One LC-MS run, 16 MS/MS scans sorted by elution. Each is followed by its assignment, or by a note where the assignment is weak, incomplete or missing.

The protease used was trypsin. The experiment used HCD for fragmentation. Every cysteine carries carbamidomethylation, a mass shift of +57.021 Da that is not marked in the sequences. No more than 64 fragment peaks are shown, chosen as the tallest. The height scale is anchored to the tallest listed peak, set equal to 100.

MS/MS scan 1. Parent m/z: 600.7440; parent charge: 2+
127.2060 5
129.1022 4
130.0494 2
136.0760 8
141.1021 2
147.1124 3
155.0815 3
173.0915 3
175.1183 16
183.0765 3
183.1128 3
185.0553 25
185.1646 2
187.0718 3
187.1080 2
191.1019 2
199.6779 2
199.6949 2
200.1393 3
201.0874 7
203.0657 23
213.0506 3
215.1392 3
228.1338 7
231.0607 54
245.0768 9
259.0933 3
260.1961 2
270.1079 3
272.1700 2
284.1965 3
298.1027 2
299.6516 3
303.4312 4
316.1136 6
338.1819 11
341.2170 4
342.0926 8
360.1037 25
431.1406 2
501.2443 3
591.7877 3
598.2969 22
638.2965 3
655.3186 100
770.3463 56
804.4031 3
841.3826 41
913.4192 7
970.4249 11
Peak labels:
y1+: 175.1183
y2+: 338.1819
y3+: 501.2443
y4+: 598.2969
y5+: 655.3186
y6+: 770.3463
y7+: 841.3826
y8+: 970.4249
b2+: 231.0607
b3+: 360.1037
b4+: 431.1406
y5-NH3+: 638.2965
b2-H2O+: 213.0506
b3-H2O+: 342.0926
a2+: 203.0657
int. GP: 155.0815
int. EA-CO: 173.0915
int. EA-H2O: 183.0765
int. AD: 187.0718
int. EA: 201.0874
int. DE: 245.0768
int. DGP: 270.1079
int. DEA-H2O: 298.1027
int. DEA: 316.1136
immonium Y: 136.0760
Sequence: DDEADGPYYR, probability 99%
Error: +0.3 ppm; Intensity explained: 81%

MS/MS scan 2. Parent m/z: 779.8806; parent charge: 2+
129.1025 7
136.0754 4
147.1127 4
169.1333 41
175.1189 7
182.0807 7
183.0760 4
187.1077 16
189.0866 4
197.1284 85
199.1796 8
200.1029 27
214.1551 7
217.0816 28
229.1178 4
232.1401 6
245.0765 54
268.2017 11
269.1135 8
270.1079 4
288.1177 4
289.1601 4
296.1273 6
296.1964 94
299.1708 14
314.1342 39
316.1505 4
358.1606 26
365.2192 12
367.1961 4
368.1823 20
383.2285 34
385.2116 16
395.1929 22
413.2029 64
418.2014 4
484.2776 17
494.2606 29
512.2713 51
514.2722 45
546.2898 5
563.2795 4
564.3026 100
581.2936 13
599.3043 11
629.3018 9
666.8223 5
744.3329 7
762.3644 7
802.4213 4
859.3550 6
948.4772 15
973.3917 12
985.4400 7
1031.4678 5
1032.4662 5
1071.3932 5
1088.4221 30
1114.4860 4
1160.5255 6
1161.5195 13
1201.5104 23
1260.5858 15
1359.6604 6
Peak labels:
y1+: 175.1189
y2+: 289.1601
y3+: 418.2014
y9+: 1031.4678
y10+: 1160.5255
b2+: 200.1029
b3+: 299.1708
y5-NH3+: 599.3043
b2-NH3+: 183.0760
y9+ M+1: 1032.4662
y10+ M+1: 1161.5195
Sequence: AQVVEDDGQVVENR picked at isotope +1, probability 55%

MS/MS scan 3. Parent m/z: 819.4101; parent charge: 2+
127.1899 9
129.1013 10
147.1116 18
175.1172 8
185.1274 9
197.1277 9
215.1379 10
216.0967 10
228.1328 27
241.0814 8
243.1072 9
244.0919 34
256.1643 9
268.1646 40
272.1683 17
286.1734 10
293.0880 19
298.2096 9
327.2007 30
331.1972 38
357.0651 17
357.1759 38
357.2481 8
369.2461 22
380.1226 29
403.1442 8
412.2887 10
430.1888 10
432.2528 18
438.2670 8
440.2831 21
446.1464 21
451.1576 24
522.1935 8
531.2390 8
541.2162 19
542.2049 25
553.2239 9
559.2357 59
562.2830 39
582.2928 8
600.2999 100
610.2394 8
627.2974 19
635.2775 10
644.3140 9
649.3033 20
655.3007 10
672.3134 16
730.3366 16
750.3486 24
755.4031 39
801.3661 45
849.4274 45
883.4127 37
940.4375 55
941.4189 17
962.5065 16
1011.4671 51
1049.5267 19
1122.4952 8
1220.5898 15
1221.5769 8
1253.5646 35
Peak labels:
y1+: 147.1116
y6+: 562.2830
y7+: 649.3033
y8+: 750.3486
y9+: 849.4274
y10+: 962.5065
y11+: 1049.5267
y12++: 582.2928
y13+: 1220.5898
y1-H2O+: 129.1013
Sequence: VSTEGNSIVTSPGSSSK picked at isotope +1, probability 99%
Intensity explained: 16%

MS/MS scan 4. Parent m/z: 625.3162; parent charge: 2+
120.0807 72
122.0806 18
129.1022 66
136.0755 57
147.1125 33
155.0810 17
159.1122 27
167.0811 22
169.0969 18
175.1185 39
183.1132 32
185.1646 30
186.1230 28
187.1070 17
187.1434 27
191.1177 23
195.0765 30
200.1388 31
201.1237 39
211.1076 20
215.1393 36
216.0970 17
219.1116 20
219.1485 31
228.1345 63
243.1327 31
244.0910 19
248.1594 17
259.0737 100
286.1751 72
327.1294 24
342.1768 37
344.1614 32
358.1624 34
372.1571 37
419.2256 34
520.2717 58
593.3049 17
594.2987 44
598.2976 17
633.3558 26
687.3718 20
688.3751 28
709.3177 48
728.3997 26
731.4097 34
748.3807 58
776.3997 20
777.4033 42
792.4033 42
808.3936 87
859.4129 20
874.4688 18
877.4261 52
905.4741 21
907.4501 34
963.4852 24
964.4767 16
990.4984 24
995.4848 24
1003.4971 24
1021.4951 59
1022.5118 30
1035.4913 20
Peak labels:
y1+: 175.1185
y5+: 594.2987
y6+: 709.3177
y7+: 808.3936
y8+: 907.4501
y9+: 1021.4951
b2+: 228.1345
b3+: 342.1768
b9+: 1003.4971
b2-NH3+: 211.1076
a2+: 200.1388
immonium Y: 136.0755
Sequence: INNVVDAYNAR picked at isotope +1, probability 90%
Intensity explained: 25%

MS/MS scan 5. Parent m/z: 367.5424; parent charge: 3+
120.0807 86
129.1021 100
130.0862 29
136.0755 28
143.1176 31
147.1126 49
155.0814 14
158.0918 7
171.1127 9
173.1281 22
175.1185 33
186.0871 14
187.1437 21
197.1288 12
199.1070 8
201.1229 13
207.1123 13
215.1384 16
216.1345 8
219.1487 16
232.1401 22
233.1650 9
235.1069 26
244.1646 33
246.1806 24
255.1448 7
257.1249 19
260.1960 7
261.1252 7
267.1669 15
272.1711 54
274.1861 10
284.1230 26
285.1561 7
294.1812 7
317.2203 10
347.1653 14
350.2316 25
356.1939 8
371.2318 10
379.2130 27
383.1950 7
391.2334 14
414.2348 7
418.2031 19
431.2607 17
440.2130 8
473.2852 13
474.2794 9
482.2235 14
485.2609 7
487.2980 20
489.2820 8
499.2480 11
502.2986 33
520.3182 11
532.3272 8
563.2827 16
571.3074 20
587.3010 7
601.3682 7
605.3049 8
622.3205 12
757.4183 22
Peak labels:
y1+: 147.1126
y2+: 246.1806
y3+: 317.2203
y4+: 431.2607
y5+: 502.2986
y6+: 601.3682
b2+: 216.1345
b5+: 499.2480
y1-H2O+: 129.1021
y1-NH3+: 130.0862
y4-NH3+: 414.2348
b2-NH3+: 199.1070
b5-NH3+: 482.2235
b8-H2O++: 383.1950
Sequence: SKPGEVANAVK picked at isotope +1, probability 99%
Intensity explained: 27%

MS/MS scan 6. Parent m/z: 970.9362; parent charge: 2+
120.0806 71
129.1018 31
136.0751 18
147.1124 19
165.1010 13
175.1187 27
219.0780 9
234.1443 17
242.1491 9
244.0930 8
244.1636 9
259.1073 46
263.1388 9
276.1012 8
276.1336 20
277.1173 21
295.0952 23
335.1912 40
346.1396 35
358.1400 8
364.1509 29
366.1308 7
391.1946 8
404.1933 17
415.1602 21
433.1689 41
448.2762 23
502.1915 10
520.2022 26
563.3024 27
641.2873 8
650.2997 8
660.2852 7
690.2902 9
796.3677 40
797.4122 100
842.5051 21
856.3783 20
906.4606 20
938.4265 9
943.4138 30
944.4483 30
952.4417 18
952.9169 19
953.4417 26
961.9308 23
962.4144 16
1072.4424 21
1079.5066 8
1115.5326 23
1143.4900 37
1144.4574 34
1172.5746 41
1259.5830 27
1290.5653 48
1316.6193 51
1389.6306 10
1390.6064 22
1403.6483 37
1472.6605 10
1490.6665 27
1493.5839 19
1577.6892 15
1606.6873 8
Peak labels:
y1+: 175.1187
y3+: 391.1946
y5+: 641.2873
y7+: 856.3783
y8+: 943.4138
y9+: 1072.4424
y10+: 1143.4900
y11+: 1290.5653
y12+: 1389.6306
b2+: 276.1336
b3+: 404.1933
b5+: 650.2997
y13-CH4SO+: 1472.6605
b2-NH3+: 259.1073
precursor-CH4SO++: 938.4265
immonium F: 120.0806
immonium Y: 136.0751
Sequence: FQQM(ox)VFAESSQSYSER picked at isotope +1, probability 99%
Intensity explained: 27%

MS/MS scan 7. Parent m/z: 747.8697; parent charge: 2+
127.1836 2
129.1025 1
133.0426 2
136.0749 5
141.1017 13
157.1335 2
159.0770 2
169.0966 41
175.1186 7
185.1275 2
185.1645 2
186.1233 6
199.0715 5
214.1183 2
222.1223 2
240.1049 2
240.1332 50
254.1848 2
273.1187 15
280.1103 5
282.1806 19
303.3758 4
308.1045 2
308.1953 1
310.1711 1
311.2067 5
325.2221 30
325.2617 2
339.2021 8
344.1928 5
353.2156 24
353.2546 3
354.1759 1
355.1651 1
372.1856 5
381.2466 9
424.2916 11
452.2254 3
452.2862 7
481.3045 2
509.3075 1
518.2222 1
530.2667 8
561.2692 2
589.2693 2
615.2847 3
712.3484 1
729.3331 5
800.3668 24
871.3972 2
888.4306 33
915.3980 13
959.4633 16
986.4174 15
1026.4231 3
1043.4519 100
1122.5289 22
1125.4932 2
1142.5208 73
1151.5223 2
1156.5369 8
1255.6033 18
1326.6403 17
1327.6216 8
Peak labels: none made
Sequence: unknown

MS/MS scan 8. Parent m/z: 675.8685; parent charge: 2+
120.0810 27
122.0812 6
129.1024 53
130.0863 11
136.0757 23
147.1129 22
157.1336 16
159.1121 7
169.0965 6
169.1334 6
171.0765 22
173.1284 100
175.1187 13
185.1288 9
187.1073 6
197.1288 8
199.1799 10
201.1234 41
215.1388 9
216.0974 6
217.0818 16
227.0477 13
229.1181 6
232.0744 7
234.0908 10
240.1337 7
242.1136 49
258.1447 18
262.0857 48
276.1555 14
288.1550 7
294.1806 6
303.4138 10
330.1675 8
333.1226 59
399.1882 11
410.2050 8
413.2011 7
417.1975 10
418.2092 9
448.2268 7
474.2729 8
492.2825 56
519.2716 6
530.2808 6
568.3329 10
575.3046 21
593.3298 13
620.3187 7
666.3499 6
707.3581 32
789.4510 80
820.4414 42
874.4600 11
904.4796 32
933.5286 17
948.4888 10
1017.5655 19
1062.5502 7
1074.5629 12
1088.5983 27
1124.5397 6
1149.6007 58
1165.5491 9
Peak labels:
y1+: 147.1129
y2+: 276.1555
y4+: 519.2716
y5+: 620.3187
y6+: 707.3581
y7+: 820.4414
y8+: 933.5286
y10+: 1149.6007
y10++: 575.3046
b2+: 201.1234
b3+: 288.1550
b4+: 417.1975
b5+: 530.2808
b10+: 1074.5629
y1-H2O+: 129.1024
y1-NH3+: 130.0863
y2-H2O+: 258.1447
b4-H2O+: 399.1882
a2+: 173.1284
precursor-H2O++: 666.3499
int. SEI: 330.1675
Sequence: TVSEILSTKDEK picked at isotope +1, probability 99%
Intensity explained: 41%

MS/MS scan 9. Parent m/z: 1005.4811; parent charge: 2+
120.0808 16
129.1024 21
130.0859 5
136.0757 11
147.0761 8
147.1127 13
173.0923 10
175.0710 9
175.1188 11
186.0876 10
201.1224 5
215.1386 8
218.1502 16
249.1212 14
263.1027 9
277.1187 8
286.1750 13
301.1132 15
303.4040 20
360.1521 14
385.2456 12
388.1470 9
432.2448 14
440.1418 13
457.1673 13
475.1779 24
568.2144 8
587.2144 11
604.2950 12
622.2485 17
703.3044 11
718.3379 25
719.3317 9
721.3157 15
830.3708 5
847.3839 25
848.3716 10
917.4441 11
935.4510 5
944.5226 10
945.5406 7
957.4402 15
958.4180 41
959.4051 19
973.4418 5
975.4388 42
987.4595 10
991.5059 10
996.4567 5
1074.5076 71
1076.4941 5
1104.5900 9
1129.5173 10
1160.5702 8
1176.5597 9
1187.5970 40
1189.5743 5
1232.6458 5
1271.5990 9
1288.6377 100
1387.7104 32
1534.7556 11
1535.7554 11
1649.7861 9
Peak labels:
y1+: 147.1127
y2+: 218.1502
y4+: 432.2448
y6+: 604.2950
y7+: 718.3379
y8+: 847.3839
y9+: 975.4388
y10+: 1074.5076
y11+: 1187.5970
y12+: 1288.6377
y13+: 1387.7104
y15+: 1649.7861
b2+: 175.0710
b4+: 360.1521
b5+: 475.1779
b6+: 622.2485
b7+: 721.3157
b9+: 935.4510
y1-H2O+: 129.1024
y1-NH3+: 130.0859
y2-NH3+: 201.1224
y9-NH3+: 958.4180
y12-NH3+: 1271.5990
b5-H2O+: 457.1673
b7-H2O+: 703.3044
b9-H2O+: 917.4441
a2+: 147.0761
precursor-NH3++: 996.4567
int. GQ: 186.0876
int. TL: 215.1386
int. DF: 263.1027
int. GQD: 301.1132
int. SGQD: 388.1470
immonium F: 120.0808
Sequence: SSGQDFVTLVQENGDDVAK picked at isotope +1, probability 99%
Intensity explained: 69%

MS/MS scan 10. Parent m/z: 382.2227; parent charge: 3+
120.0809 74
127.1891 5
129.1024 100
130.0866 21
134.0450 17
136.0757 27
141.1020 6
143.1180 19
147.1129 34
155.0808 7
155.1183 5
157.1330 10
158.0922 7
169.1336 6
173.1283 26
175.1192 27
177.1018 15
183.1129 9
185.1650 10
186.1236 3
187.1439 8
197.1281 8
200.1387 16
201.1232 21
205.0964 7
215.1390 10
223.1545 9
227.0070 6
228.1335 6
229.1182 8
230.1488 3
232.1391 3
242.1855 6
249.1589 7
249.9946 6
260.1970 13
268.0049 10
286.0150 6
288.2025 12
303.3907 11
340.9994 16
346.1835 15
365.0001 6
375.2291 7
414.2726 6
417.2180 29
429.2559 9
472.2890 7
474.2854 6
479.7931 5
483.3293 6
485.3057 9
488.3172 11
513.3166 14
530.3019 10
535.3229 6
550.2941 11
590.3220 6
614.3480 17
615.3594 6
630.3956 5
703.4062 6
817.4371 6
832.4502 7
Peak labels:
y1+: 175.1192
y2+: 232.1391
y3+: 346.1835
y4+: 417.2180
y5+: 530.3019
b2+: 230.1488
b4+: 414.2726
b5+: 485.3057
b6+: 614.3480
y1-NH3+: 158.0922
Sequence: TKLAAELANGR picked at isotope +1, probability 50% / TKLAAEIANGR picked at isotope +1, probability 50%

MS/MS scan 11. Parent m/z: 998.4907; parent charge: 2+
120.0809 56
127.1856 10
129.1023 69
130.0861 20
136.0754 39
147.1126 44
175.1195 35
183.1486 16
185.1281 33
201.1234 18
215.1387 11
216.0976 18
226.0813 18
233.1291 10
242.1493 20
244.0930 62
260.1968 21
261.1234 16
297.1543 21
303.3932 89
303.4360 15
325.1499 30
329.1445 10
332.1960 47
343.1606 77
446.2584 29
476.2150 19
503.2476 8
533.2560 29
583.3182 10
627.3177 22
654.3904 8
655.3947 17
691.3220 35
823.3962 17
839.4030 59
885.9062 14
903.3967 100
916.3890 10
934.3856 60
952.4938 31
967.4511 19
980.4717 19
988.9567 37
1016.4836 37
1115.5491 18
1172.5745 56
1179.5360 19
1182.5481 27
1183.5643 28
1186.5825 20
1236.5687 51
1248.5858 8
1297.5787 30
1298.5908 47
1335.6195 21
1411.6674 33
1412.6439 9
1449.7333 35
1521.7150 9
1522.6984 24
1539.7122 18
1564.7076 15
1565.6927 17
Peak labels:
y1+: 175.1195
y4+: 533.2560
y6+: 691.3220
y8+: 903.3967
y9+: 1016.4836
y10+: 1179.5360
y11+: 1236.5687
y12+: 1335.6195
y14+: 1564.7076
b2+: 185.1281
b3+: 332.1960
y6-CH4SO+: 627.3177
y8-CH4SO+: 839.4030
y10-CH4SO+: 1115.5491
y11-CH4SO+: 1172.5745
y15-H2O++: 823.3962
int. VND: 329.1445
int. FVND: 476.2150
immonium F: 120.0809
immonium Y: 136.0754
Sequence: AIFVNDVGYLPDGTPM(ox)NR picked at isotope +1, probability 75% / AIFVN(deam)DVGYLPDGTPM(ox)NR, probability 20%

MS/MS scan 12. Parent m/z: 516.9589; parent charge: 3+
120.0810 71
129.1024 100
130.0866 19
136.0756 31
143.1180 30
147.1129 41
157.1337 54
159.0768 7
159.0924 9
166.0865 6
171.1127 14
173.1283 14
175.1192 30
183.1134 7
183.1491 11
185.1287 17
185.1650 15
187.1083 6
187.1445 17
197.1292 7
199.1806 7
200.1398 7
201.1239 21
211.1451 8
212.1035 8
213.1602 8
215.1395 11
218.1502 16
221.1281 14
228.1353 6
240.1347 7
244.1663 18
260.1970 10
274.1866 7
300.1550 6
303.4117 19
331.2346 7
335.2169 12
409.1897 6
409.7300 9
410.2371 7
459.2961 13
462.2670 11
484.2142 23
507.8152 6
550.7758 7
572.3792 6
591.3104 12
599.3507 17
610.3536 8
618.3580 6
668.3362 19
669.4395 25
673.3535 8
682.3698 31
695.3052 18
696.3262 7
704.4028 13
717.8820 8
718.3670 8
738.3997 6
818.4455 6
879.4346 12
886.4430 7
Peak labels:
y1+: 147.1129
y2+: 260.1970
y4+: 459.2961
y5+: 572.3792
y6++: 335.2169
y12++: 682.3698
b2+: 185.1287
b6+: 668.3362
b8+: 879.4346
y1-H2O+: 129.1024
y1-NH3+: 130.0866
a2+: 157.1337
int. PLAQ: 410.2371
int. PRDD: 484.2142
Sequence: AIPRDDPNPLAQLK picked at isotope +1, probability 99%
Intensity explained: 37%

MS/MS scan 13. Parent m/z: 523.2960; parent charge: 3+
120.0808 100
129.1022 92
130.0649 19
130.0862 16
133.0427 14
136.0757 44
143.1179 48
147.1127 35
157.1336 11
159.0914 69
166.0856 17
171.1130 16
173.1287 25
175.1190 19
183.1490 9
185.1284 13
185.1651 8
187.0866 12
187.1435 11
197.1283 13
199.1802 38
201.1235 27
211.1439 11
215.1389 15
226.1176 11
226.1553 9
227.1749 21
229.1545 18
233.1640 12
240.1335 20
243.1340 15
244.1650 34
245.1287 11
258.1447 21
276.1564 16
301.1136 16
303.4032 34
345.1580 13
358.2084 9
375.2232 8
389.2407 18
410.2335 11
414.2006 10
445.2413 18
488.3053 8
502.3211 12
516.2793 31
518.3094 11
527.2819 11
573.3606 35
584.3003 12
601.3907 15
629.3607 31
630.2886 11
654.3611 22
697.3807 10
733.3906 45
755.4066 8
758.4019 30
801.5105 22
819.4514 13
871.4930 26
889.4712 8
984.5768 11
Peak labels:
y1+: 147.1127
y2+: 244.1650
y3+: 358.2084
y4+: 445.2413
y5+: 516.2793
y6+: 629.3607
y7+: 758.4019
y8+: 871.4930
y9+: 984.5768
b2+: 171.1130
b6+: 584.3003
b7+: 697.3807
y1-H2O+: 129.1022
y1-NH3+: 130.0862
y2-H2O+: 226.1553
a2+: 143.1179
a3+: 258.1447
int. N(deam)GQ: 301.1136
int. N(deam)GQL: 414.2006
Sequence: AVN(deam)GQLLLELASNPK, probability 90%
Error: +2.8 ppm; Intensity explained: 35%

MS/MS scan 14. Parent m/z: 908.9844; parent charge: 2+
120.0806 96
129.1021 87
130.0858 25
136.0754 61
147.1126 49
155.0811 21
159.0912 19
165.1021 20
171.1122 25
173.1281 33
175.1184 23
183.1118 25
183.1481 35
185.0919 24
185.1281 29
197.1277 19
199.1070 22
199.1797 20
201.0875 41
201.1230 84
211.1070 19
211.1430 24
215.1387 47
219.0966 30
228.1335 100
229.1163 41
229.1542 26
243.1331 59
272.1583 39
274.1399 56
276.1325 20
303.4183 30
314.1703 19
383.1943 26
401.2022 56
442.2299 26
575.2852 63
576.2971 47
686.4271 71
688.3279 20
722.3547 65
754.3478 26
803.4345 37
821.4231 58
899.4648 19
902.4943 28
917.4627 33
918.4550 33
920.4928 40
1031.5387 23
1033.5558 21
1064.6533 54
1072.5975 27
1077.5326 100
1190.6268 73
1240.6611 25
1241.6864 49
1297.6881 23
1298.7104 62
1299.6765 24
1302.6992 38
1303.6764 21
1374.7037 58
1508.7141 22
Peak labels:
y5+: 576.2971
y7+: 803.4345
y8+: 902.4943
y10+: 1072.5975
y12+: 1302.6992
b2+: 201.1230
b3+: 272.1583
b4+: 401.2022
b12+: 1240.6611
b2-H2O+: 183.1118
b4-H2O+: 383.1943
a2+: 173.1281
Sequence: SLAEITEGLVNLKESNV picked at isotope +1, probability 90%
Intensity explained: 18%

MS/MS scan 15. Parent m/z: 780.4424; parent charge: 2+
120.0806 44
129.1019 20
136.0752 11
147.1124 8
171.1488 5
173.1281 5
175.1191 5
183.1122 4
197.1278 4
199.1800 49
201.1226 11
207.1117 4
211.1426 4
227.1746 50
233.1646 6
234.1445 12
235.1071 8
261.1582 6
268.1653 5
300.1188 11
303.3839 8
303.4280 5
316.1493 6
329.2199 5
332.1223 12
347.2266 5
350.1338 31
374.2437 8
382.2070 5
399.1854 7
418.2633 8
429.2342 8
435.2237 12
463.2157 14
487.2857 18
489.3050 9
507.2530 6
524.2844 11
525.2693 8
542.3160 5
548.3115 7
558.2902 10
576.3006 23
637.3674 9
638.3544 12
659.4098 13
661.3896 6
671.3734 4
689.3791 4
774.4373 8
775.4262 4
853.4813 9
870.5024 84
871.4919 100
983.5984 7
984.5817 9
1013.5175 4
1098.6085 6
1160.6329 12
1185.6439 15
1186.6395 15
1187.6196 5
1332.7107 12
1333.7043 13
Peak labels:
y1+: 147.1124
y2+: 234.1445
y3+: 347.2266
y4+: 418.2633
y5+: 489.3050
y7+: 659.4098
y8+: 774.4373
y9+: 871.4919
y10+: 984.5817
y12+: 1186.6395
y13+: 1333.7043
b2+: 227.1746
b3+: 374.2437
b5+: 576.3006
b6+: 689.3791
y1-H2O+: 129.1019
y3-H2O+: 329.2199
y9-H2O+: 853.4813
b5-H2O+: 558.2902
b6-H2O+: 671.3734
a2+: 199.1800
a5+: 548.3115
a6+: 661.3896
int. IS-CO: 173.1281
int. IS-H2O: 183.1122
int. IS: 201.1226
int. FS-CO: 207.1117
int. IP: 211.1426
int. LF-CO: 233.1646
int. FS: 235.1071
int. LF: 261.1582
int. SDI: 316.1493
int. FSD-H2O: 332.1223
int. FSD: 350.1338
int. LFSD: 463.2157
int. PN(deam)GLAA: 525.2693
immonium F: 120.0806
Sequence: LLFSDIPN(deam)GLAAISK, probability 70% / LLFSDIPNGLAAISK picked at isotope +1, probability 25%

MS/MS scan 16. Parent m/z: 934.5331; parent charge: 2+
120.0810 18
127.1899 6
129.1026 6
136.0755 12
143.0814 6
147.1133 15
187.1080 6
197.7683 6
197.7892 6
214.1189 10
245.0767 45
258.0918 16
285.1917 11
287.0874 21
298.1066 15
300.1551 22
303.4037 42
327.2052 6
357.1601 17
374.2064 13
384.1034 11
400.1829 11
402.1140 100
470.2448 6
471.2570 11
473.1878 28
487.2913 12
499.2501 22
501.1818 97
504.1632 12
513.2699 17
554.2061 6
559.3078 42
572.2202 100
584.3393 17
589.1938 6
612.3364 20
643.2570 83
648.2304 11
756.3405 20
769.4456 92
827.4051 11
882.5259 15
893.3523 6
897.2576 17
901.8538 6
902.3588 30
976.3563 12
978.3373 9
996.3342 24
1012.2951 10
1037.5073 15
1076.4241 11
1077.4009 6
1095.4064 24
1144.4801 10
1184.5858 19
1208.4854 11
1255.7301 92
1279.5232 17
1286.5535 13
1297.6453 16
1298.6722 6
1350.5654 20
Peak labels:
y1+: 147.1133
y5+: 559.3078
y7+: 769.4456
y8+: 882.5259
y11+: 1255.7301
b3+: 300.1551
b6+: 513.2699
b7+: 612.3364
y1-H2O+: 129.1026
a7+: 584.3393
int. VGG: 214.1189
int. PYL: 374.2064
int. PYLI: 487.2913
immonium Y: 136.0755
Sequence: IADVGGVPYLIPLPDLSK picked at isotope +1, probability 90%
Intensity explained: 27%